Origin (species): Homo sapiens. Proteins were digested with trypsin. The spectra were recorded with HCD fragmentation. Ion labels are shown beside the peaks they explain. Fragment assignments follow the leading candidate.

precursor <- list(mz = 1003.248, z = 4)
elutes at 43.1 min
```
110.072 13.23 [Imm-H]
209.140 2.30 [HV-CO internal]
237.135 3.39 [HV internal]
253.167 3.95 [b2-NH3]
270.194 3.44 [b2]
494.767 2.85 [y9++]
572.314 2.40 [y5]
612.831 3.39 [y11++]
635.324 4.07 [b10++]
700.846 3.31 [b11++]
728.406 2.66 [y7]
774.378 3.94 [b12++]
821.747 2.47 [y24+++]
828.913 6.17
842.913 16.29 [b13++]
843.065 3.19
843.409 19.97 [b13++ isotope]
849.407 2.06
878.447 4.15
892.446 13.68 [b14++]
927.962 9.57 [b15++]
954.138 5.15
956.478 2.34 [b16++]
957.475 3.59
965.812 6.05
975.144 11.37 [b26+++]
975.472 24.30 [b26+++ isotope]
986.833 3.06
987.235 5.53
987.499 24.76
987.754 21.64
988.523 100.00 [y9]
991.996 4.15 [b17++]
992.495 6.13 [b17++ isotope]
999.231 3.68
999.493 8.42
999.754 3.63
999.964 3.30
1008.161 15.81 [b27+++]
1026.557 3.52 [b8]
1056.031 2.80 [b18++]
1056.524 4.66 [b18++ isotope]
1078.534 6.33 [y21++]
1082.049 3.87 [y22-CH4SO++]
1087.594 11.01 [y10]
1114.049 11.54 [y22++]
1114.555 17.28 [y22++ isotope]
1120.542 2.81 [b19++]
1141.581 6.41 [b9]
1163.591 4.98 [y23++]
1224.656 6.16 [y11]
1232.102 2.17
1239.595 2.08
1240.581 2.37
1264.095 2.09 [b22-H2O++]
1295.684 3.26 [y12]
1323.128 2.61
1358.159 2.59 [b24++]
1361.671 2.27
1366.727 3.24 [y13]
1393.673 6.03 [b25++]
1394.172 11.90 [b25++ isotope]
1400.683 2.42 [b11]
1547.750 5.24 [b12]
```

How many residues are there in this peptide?
Number of residues: 36.

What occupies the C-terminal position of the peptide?
Arginine (R).

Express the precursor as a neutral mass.
4008.963 Da, i.e. (m/z − 1.00728) × 4.

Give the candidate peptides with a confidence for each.
IRPHIFFDDQMFHVAGAQEM[Oxidation]GTVAAHVPYGVAQTPR
ID confidence: 0.99

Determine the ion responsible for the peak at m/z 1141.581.
The ion b9 accounts for m/z 1141.581: the first 9 residues (IRPHIFFDD), charge 1+.

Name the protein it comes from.
Cytosolic 5'-nucleotidase 1A (NT5C1A, Q9BXI3), residues 321 to 356.

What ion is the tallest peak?
m/z 988.523 represents y9, namely the last 9 residues (PYGVAQTPR), charge 1+.